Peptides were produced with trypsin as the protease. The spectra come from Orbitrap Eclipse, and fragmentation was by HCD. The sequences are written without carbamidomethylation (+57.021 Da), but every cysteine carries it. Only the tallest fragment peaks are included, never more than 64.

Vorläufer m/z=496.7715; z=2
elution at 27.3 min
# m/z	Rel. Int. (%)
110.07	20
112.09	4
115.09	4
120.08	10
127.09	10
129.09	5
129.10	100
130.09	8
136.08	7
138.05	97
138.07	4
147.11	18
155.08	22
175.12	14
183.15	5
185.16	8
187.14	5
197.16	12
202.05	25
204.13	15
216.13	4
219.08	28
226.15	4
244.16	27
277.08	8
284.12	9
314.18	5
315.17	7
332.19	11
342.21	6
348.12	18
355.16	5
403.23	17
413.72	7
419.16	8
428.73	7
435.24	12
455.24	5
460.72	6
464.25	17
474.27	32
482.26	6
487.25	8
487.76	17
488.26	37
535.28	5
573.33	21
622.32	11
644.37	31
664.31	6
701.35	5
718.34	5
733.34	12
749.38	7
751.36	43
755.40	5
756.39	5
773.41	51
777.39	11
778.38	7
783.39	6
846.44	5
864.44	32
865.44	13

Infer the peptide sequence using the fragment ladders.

From precursor m/z 496.7715 and charge 2+, the neutral mass comes to 991.528 Da.

Starting from water plus a proton (19.018), the y series reads from the C-terminus:
y1 147.11: +128.09 = K
y2 244.16: +97.05 = P
y(n) 535.28: +291.12 = a mass that would fit Q + Y
y(n) 622.32: +87.04 = S
y(n) 751.36: +129.04 = E
y(n) 864.44: +113.08 = L/I
Final y -> MH+: 128.10 = K

b series read N-terminus first; origin at a proton (1.007):
b(n) 749.38: +748.37 = residues left unassigned
b(n) 846.44: +97.06 = P
Step from the final b ion to the whole peptide (MH+ - H2O): 128.09 = K

Putting the steps together: KLES{291.12}PK. This is not a full sequence. Mass does not tell L from I, so L stands for either.

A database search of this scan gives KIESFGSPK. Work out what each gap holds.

The gap of 291.12 is FGS, calculated 291.122.
Calculated mass 991.534 Da; observed 991.528 Da.

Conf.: almost certain, 99%
Ion assignments: immonium F = 120.08 | y1-H2O = 129.10 | y1-NH3 = 130.09 | y1 = 147.11 | y2-H2O = 226.15 | y2 = 244.16 | precursor-NH3^2 = 488.26 | y5 = 535.28 | y6 = 622.32 | b7 = 749.38 | y7 = 751.36 | b8 = 846.44 | y8 = 864.44